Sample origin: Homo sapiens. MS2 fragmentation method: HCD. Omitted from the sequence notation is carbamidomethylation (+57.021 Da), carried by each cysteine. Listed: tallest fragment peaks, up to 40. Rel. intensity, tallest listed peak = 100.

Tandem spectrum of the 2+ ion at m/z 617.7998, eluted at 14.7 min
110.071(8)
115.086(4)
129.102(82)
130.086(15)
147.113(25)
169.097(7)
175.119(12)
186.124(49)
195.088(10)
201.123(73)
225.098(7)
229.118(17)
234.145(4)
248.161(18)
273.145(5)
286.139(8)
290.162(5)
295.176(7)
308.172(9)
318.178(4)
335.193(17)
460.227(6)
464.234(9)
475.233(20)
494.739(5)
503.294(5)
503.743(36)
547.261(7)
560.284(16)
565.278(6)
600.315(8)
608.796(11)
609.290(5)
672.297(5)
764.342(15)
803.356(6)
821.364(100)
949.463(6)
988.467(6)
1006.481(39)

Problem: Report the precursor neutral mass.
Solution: Evaluating 2 × (m/z − 1.00728) gives 1233.585 Da.

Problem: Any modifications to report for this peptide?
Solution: The answer is no.

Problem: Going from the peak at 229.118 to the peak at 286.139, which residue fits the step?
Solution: The distance between the peaks is 57.021, which fits the residue mass of glycine (G), 57.021.

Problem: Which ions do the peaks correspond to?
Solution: 129.102 is y1-H2O | 130.086 is y1-NH3 | 147.113 is y1 | 186.124 is int. GK | 201.123 is a2 | 229.118 is b2 | 248.161 is y2 | 286.139 is b3 | 335.193 is y3 | 464.234 is y4 | 475.233 is y9++ | 494.739 is y10-H2O++ | 503.743 is y10++ | 560.284 is y11++ | 608.796 is p-H2O++ | 609.290 is p-NH3++ | 764.342 is y7 | 803.356 is y8-H2O | 821.364 is y8 | 949.463 is y9 | 988.467 is y10-H2O | 1006.481 is y10

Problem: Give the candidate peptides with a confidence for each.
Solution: DLGKGGNEESTK [very strong]